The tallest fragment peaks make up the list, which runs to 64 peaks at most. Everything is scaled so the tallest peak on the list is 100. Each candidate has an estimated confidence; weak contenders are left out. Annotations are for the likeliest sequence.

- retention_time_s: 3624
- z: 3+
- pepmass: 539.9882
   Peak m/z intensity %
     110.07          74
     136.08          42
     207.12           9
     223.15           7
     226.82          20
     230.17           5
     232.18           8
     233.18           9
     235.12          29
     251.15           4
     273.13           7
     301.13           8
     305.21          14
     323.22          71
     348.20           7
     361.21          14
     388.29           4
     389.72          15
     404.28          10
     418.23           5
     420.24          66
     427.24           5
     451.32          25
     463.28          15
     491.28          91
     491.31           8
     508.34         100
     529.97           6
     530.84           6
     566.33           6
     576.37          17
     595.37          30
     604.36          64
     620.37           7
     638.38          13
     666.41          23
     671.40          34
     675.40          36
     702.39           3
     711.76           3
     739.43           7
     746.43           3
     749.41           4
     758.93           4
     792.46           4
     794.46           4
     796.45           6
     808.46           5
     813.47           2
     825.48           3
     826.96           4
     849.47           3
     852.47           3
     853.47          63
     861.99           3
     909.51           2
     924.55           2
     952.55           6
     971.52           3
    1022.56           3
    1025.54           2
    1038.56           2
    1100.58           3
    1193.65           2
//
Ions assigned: intact tag at 305.21, b1 at 404.28, y1 at 451.32, b2 at 491.31, y2 at 508.34, y3 at 595.37, b3-H2O at 620.37, b3 at 638.38, y4 at 666.41, b4 at 739.43, b5 at 796.45, a6 at 825.48, b6 at 853.47, a7 at 924.55, b7 at 952.55
Sequences that fit:
1. [TMTpro]-VSFTGGVASGK[TMTpro] | confident
Formula: C60[13C]14H122N14[15N]4O21
Theoretical neutral mass: 1616.9383 Da
Mass error: +2.8 ppm
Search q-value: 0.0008
Neutral mass: 1616.943 Da

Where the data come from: Proteins were digested with trypsin. Instrument used: Orbitrap Fusion Lumos.